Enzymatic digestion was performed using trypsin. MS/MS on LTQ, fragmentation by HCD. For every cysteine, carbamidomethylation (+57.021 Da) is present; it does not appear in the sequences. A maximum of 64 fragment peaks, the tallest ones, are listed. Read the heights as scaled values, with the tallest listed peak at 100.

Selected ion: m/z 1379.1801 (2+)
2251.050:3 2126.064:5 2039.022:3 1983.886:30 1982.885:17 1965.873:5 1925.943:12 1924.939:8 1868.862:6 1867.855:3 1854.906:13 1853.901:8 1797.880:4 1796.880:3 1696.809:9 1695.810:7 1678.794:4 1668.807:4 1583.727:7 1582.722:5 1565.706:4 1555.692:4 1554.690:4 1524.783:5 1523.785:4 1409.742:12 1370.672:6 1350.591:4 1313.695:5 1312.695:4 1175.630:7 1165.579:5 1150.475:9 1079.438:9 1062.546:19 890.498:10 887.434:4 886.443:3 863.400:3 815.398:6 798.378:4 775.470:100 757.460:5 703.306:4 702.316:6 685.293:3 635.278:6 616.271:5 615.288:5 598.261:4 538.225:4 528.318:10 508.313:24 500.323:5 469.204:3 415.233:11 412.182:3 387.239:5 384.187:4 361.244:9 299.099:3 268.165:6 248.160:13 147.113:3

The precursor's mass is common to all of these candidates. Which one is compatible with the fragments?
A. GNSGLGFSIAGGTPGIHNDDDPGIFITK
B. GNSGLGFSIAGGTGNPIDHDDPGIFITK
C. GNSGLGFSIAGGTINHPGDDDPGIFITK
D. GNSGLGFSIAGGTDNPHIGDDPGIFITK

It's D: GNSGLGFSIAGGTDNPHIGDDPGIFITK. b and y ions with a match: 12 for A, 12 for B, 11 for C and 18 for D.

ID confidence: high
Fragment annotation: {"775.470": "y(7)", "1983.886": "b(21)+i", "508.313": "y(4)", "1062.546": "y(10)", "1982.885": "b(21)", "248.160": "y(2)", "1854.906": "y(18)+i", "1925.943": "y(19)+i", "1409.742": "y(13)", "415.233": "internal PGIF", "890.498": "y(8)", "528.318": "internal PGIFI", "1696.809": "b(18)+i", "361.244": "y(3)", "1924.939": "y(19)", "1853.901": "y(18)", "1695.810": "b(18)", "1175.630": "y(11)", "1583.727": "b(17)+i", "268.165": "internal PGI", "635.278": "internal PHIGDD", "815.398": "b(9)-18", "702.316": "b(8)-18", "1868.862": "b(20)+i", "1370.672": "p-17^2", "1582.722": "b(17)", "616.271": "b(7)-17", "1524.783": "y(14)+i", "757.460": "y(7)-18", "1313.695": "y(12)+i", "615.288": "b(7)-18", "1523.785": "y(14)", "1797.880": "y(17)+i", "1312.695": "y(12)", "703.306": "b(8)-17", "1678.794": "b(18)-17", "1565.706": "b(17)-17", "412.182": "b(5)-17", "469.204": "b(6)-17", "147.113": "y(1)", "1867.855": "b(20)", "886.443": "b(10)-18", "1796.880": "y(17)", "299.099": "b(4)-17"}